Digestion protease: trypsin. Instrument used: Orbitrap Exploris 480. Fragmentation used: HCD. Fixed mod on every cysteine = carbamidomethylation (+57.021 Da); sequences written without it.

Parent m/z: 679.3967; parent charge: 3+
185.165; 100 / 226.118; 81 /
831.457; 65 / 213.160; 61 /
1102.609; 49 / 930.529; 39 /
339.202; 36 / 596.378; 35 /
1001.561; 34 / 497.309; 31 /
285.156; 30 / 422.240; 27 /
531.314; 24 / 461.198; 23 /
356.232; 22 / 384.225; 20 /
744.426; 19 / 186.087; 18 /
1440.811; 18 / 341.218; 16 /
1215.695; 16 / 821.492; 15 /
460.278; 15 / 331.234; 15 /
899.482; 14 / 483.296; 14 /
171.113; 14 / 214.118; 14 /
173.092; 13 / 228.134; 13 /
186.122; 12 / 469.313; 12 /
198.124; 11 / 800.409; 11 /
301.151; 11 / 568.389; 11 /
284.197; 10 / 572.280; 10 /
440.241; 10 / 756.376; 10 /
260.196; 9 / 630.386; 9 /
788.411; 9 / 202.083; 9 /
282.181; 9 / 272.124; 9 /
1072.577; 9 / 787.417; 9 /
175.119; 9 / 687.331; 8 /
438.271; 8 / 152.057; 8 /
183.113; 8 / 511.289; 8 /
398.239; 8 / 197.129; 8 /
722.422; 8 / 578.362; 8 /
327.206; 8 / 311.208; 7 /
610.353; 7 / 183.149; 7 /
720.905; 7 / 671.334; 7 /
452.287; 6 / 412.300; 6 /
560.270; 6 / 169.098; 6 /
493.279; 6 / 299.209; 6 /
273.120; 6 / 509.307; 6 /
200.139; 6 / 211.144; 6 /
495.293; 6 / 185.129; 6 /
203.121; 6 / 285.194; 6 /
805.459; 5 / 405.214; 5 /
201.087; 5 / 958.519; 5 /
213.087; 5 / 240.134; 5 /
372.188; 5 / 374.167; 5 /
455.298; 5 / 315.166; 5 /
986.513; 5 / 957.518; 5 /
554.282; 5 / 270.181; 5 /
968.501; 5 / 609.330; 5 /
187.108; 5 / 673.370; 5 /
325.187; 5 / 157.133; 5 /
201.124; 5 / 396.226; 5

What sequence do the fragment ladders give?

Given a precursor m/z of 679.3967 and a charge of 3+, the neutral mass equals 2035.168 Da.

For the y series, read from the C-terminus and start from water plus a proton (19.018):
y2 260.196: +241.178 = possibly K + L/I (order not shown)
y3 331.234: +71.038 = A
y4 460.278: +129.044 = E
y5 531.314: +71.036 = A
y6 630.386: +99.072 = V
y7 744.426: +114.040 = N
y8 831.457: +87.031 = S
y9 930.529: +99.072 = V
y10 1001.561: +71.032 = A
y11 1102.609: +101.048 = T
y12 1215.695: +113.086 = L/I
y14 1440.811: +225.116 = possibly P + Q (order not shown)
Step from the last y ion to MH+: 595.36 = an unread stretch

Starting from a proton (1.007), the b series reads from the N-terminus:
b2 213.160: +212.153 = possibly L/I + V (order not shown)
b3 284.197: +71.037 = A
b4 341.218: +57.021 = G
b? 497.309: +156.091 = possibly R, or G + V (order not shown)
b? 596.378: +99.069 = V
b? 821.492: +225.114 = possibly P + Q (order not shown)

Putting the steps together: <gap 212.153>AG<gap 156.091>V<gap 225.114>LTAVSNVAEA<gap 241.178>. This is not a full sequence. L stands for leucine or isoleucine, which have the same mass.

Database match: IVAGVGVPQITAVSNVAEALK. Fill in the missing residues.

212.153: IV, 212.152 by calculation
156.091: VG, 156.090 by calculation
225.114: PQ, 225.111 by calculation
241.178: LK, 241.179 by calculation
The whole peptide comes to 2035.168 Da, against 2035.168 measured.

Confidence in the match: very strong
Assignments: 157.13 -> int. AL-CO, 169.10 -> int. VS-H2O, 171.11 -> int. VA, 173.09 -> int. TA, 185.13 -> int. AL, 185.17 -> a2, 186.12 -> int. NV-CO, 187.11 -> int. VS, 197.13 -> int. VP, 198.12 -> int. PQ-CO, 201.09 -> int. AE, 202.08 -> int. SN, 213.16 -> b2, 214.12 -> int. NV, 226.12 -> int. PQ, 228.13 -> int. VAG, 260.20 -> y2, 272.12 -> int. AEA, 284.20 -> b3, 285.16 -> int. NVA, 301.15 -> int. VSN, 325.19 -> int. VPQ, 331.23 -> y3, 339.20 -> int. PQI, 341.22 -> b4, 372.19 -> int. AVSN, 438.27 -> int. VPQI, 460.28 -> y4, 469.31 -> a6, 497.31 -> b6, 511.29 -> int. PQITA, 531.31 -> y5, 578.36 -> b7-H2O, 596.38 -> b7, 610.35 -> int. PQITAV, 630.39 -> y6, 720.91 -> y14++, 744.43 -> y7, 821.49 -> b9, 831.46 -> y8, 930.53 -> y9, 1001.56 -> y10, 1102.61 -> y11, 1215.70 -> y12, 1440.81 -> y14